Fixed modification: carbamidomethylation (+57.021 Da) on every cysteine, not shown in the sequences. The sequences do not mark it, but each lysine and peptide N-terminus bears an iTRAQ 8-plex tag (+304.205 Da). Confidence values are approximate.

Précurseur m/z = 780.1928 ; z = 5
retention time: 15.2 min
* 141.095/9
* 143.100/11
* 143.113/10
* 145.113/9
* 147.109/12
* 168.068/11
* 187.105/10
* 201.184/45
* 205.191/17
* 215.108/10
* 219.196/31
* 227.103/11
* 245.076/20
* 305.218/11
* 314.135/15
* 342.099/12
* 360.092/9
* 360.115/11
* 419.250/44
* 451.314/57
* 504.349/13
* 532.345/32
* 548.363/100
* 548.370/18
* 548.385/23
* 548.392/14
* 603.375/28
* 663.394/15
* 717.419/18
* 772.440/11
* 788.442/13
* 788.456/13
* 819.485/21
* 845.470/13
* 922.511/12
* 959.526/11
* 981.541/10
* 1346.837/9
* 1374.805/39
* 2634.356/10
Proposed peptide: NLANAGPKPESSSVAQDDEDVDETGVDPK
Match probability: 0.90
Close rivals: none in contention
Intensity explained: 49%; Precursor neutral mass: 3895.928 Da; Specificity: one end was not made by the enzyme
Fragment matches:
mz,ion
227.103,internal PE
245.076,internal DE
314.135,internal PES
419.250,b1
451.314,y1
504.349,a2
532.345,b2
548.370,y2
603.375,b3
663.394,y3
717.419,b4
788.456,b5
819.485,y5
845.470,b6
922.511,b13-H2O^2
1346.837,a8
1374.805,b8
2634.356,b20

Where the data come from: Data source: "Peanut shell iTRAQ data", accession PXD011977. Derived from Arachis hypogaea. Sample conditions: run type: fraction series; material: shell; extract: high-pH reversed-phase peptide fraction; itraq channels: mixed treatment conditions. Cleavage enzyme: trypsin. What were the spectra measured on? TripleTOF 5600.